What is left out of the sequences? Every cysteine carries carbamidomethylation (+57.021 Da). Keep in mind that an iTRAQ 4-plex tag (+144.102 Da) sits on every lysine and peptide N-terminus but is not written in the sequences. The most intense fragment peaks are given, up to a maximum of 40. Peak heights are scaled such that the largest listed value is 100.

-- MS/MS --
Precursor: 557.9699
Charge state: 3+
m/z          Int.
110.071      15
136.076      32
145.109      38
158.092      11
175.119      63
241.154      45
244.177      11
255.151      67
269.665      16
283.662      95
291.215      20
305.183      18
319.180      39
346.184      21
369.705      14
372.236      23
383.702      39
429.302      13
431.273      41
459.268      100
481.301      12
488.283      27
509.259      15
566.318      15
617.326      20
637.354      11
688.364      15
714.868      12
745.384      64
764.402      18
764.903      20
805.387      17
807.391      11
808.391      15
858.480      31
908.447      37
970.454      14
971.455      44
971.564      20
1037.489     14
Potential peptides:
1. VQIRPEPEVSMSR | probable
Modified residues: only the fixed ones
Calculated monoisotopic mass: 1670.8896 Da
Error: -1.0 ppm
Source protein: Predicted gene, 61592 (Gm61592, A0ABA7IW14)
Protein positions: 328-340
Species: Mus musculus
Order not fixed by the main ion series: I3-E6, P7-S12
Peak identities: 175.12 -> y1, 145.11 -> cleaved tag, 372.24 -> b2, 805.39 -> y7, 714.87 -> y12^2, 244.18 -> b1, 158.09 -> y1-NH3

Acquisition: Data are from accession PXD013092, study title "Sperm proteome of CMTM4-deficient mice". The sample comes from Mus musculus. The sample: material: sperm; itraq mix: Cmtm4 knockout and wild type. Digestion of the proteins employed trypsin. MS used: Q Exactive.